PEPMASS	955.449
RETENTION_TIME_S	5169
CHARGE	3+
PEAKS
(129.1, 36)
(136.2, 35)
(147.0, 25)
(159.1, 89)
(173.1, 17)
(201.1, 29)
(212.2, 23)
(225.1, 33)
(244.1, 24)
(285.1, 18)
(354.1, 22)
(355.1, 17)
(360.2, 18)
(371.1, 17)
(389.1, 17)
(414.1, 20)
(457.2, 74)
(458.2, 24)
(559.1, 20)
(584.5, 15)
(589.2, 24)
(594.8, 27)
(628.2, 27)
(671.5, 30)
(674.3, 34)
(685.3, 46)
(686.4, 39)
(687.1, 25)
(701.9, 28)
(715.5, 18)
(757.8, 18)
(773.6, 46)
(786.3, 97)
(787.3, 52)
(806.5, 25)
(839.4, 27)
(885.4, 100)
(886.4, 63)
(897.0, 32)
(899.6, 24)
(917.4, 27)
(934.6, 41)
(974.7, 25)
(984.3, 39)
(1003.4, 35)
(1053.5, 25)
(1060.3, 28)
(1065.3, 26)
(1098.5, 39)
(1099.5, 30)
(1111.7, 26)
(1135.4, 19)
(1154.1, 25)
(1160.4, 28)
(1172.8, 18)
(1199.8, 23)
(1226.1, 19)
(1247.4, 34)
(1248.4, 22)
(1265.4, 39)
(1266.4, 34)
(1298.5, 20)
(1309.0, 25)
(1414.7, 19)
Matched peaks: y1 (147.0), y3 (360.2), y4 (457.2), y6 (628.2), y7 (685.3), y8 (786.3), y9 (885.4), y10 (984.3), y11 (1098.5), y13 (1298.5), b2 (225.1), b3 (354.1), b10 (1065.3), b12 (1265.4), y1-H2O (129.1), b12-H2O (1247.4), immonium Y (136.2), immonium W (159.1), y4 isotope (458.2), y8 isotope (787.3), y9 isotope (886.4), y11 isotope (1099.5), b12-H2O isotope (1248.4), b12 isotope (1266.4)
Sequences that fit:
1) SHEYGSTTSDSLWDSLNVVTGGNPNVK, 99%
Explained intensity: 51% | Bond coverage: 14 of 26

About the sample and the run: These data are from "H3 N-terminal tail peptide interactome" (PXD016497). The sample was prepared from Xenopus laevis. Sample details: material: egg extract; extract: biotinylated H3.3 N-terminal tail peptide pull-down, streptavidin beads. Protease for the digest: trypsin. Peptides were fragmented with HCD and the spectra were recorded on Orbitrap Fusion. Fragments were measured at unit resolution, so match them within 0.5 m/z.